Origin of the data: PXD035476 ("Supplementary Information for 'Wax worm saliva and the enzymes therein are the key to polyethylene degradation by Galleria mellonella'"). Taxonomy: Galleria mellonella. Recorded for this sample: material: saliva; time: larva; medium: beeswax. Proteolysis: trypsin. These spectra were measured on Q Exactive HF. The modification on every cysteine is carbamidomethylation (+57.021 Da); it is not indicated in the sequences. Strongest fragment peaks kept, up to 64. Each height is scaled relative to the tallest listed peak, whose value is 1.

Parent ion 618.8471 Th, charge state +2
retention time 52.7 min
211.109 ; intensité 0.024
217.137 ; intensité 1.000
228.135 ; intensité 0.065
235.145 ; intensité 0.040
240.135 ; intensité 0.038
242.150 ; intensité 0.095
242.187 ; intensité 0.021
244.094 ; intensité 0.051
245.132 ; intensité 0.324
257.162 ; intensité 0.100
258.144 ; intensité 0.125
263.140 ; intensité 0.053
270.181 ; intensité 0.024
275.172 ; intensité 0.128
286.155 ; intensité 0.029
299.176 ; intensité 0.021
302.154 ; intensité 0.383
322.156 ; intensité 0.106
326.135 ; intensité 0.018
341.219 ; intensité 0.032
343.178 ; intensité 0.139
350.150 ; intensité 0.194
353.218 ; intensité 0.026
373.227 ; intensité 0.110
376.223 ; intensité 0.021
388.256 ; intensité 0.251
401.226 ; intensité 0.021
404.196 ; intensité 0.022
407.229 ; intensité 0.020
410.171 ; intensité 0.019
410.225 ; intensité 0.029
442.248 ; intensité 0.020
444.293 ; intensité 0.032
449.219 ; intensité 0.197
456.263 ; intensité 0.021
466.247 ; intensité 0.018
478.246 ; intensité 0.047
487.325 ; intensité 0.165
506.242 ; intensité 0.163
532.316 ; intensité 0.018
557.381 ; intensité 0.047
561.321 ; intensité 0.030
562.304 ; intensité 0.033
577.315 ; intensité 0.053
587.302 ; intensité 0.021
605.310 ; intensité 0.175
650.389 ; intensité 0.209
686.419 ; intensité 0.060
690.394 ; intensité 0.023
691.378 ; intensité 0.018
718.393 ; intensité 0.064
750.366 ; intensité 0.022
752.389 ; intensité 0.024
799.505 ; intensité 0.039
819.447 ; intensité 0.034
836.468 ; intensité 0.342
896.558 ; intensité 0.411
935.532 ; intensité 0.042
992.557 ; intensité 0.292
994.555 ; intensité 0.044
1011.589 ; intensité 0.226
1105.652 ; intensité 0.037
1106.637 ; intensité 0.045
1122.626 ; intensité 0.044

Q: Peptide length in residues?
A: Its length is 10 residues.

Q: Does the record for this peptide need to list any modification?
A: No, there is none to report.

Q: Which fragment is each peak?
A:
217.137,a2
235.145,internal YV-CO
242.150,internal IQ
245.132,b2
257.162,y2-H2O
258.144,y2-NH3
263.140,internal YV
270.181,internal LGV
275.172,y2
286.155,internal VW
302.154,b3
322.156,internal WY-CO
341.219,internal VIQ
343.178,internal GVW
350.150,internal WY
373.227,a4
376.223,internal YVI
388.256,y3
401.226,b4
410.225,y6-NH3++
449.219,internal VWY
456.263,internal LGVW
487.325,y4
506.242,internal GVWY
562.304,internal WYVI
587.302,b5
650.389,y5
750.366,b6
819.447,y6-NH3
836.468,y6
935.532,y7
992.557,y8
1105.652,y9

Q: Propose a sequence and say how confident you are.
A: MLGVWYVIQK (confidence 99%)

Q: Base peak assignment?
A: m/z 217.137 is due to a2, that is, the first 2 residues (ML), charge 1+, minus CO.

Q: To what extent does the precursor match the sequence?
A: The theoretical value, m/z 618.8441, yields a relative error of +4.8 ppm.